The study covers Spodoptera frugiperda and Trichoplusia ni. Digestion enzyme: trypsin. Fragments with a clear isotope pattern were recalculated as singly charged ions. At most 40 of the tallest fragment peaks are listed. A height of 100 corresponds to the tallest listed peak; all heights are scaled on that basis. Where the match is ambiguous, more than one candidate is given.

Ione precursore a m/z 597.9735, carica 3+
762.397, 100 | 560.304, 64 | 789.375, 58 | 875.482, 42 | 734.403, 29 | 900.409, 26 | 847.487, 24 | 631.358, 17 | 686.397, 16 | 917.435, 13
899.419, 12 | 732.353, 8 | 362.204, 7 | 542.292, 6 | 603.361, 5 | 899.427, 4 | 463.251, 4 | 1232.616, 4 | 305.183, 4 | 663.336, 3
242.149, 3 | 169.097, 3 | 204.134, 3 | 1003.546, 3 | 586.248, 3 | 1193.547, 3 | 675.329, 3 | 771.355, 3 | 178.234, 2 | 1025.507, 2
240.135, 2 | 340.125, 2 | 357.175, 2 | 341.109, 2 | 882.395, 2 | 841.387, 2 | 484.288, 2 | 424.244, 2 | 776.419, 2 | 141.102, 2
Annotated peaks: 204.134 is y2 +GK, 305.183 is y3 +T, 362.204 is y4 +G, 463.251 is y5 +T, 560.304 is y6 +P, 675.329 is y7 +D, 732.353 is y8 +G, 789.375 is y9 +G, 917.435 is y10 +Q, 484.288 is b4, 631.358 is b5 +F, 762.397 is b6 +M, 875.482 is b7 +I, 1003.546 is b8 +Q, 1232.616 is b11 +GGD, 542.292 is y6-H2O, 899.419 is y10-H2O, 900.409 is y10-NH3, 603.361 is a5, 734.403 is a6, 847.487 is a7, 242.149 is internal-IQ, 357.175 is internal-PTGT
Candidate: VIRDFMIQGGDPTGTGK - 99%
PTMs: none
Chemical formula: C77H126N22O25S
Monoisotopic mass: 1790.8985 Da
Precursor error: +0.1 ppm
Measured neutral mass: 1790.899 Da
Residues whose order the peaks leave open: V1-D4, G16-K17